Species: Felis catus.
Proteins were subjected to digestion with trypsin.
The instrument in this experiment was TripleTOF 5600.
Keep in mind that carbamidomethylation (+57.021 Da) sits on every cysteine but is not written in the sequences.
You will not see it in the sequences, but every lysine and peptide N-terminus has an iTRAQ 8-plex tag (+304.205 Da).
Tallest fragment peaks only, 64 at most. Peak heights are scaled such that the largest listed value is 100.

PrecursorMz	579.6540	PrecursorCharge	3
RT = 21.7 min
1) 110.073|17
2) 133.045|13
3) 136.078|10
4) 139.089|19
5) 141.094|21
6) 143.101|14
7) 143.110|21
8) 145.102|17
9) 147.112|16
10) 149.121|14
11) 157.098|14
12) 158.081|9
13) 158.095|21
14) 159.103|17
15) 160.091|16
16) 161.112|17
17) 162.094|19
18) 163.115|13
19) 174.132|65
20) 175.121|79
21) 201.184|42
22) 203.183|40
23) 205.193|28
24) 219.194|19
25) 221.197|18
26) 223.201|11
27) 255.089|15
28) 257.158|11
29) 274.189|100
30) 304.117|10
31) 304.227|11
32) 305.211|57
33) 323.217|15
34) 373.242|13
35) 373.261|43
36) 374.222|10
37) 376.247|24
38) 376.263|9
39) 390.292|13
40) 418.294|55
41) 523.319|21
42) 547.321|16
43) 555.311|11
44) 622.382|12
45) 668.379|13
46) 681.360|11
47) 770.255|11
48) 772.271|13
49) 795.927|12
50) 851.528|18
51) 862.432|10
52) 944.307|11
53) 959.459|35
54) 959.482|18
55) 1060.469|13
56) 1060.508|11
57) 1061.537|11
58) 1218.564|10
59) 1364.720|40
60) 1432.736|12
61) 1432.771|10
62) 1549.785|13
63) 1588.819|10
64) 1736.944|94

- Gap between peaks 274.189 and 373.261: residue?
  The spacing of 99.072 matches valine (V), whose residue mass is 99.068.

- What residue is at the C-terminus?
  Arginine, R.

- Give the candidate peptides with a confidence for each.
  AFVRPSGTEDVVR, firm

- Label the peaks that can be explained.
  y1 at 175.121 | y2 at 274.189 | y3 at 373.261 | y8 at 862.432 | y9 at 959.482 | y12++ at 681.360 | b1 at 376.247 | b2 at 523.319 | b3 at 622.382 | b10 at 1364.720 | y1-NH3 at 158.095 | y2-NH3 at 257.158 | tag ion at 305.211

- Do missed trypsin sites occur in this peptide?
  No, none.

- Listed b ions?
  b1, b2, b3 and b10.

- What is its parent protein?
  Phosphoacetylglucosamine mutase (PGM3, A0ABI7XBB7), residues 494 to 506.